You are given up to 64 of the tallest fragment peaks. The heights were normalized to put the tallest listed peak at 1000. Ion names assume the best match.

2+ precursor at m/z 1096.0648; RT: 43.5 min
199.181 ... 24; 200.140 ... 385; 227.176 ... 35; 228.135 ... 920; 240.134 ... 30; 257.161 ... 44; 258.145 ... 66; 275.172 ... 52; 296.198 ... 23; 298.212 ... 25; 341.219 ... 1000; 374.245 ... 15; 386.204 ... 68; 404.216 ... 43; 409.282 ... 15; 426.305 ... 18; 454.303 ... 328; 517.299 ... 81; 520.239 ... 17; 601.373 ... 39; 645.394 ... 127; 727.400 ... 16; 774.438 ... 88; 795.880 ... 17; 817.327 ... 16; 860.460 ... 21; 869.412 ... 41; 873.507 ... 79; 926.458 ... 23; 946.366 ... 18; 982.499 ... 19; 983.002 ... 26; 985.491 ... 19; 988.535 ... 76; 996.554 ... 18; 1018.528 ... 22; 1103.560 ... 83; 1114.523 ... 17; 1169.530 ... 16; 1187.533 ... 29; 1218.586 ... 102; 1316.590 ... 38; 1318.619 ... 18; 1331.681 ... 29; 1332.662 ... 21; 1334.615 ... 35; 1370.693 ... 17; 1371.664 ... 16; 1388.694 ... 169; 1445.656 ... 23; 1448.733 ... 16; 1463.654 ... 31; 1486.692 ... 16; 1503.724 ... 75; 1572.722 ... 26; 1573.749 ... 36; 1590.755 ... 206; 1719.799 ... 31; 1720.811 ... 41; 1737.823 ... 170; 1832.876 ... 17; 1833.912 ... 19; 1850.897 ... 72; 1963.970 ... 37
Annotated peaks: 199.181 = int LL-CO; 200.140 = a2; 227.176 = int LL; 228.135 = b2; 257.161 = y2-H2O; 258.145 = y2-NH3; 275.172 = y2; 298.212 = int ALL; 341.219 = b3; 374.245 = int LLF; 386.204 = y3-H2O; 404.216 = y3; 426.305 = a4; 454.303 = b4; 517.299 = y4; 601.373 = b5; 645.394 = y5; 774.438 = y6; 795.880 = y14^2; 860.460 = b8; 869.412 = y15^2; 873.507 = y7; 982.499 = y17^2; 983.002 = y17^2+i; 988.535 = y8; 1103.560 = y9; 1218.586 = y10; 1318.619 = b12; 1331.681 = y11; 1370.693 = y12-H2O; 1371.664 = y12-NH3; 1388.694 = y12; 1486.692 = y13-NH3; 1503.724 = y13; 1590.755 = y14; 1719.799 = y15-H2O; 1720.811 = y15-H2O+i; 1737.823 = y15; 1850.897 = y16
ID: [Carbamidomethyl]-VALLFSDGLDDDVEKLEQK [fair]
Neutral mass: 2190.115 Da

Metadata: Organism(s): Sus scrofa domesticus. Porcine hearts decellularized and processed to ECM hydrogel; bottom-up proteomics digestion; LC-MS/MS on Q Exactive HF. Experimental condition: material: decellularized heart extracellular matrix hydrogel. Protein digestion was performed with trypsin. Instrument = Q Exactive HF; fragmentation = HCD.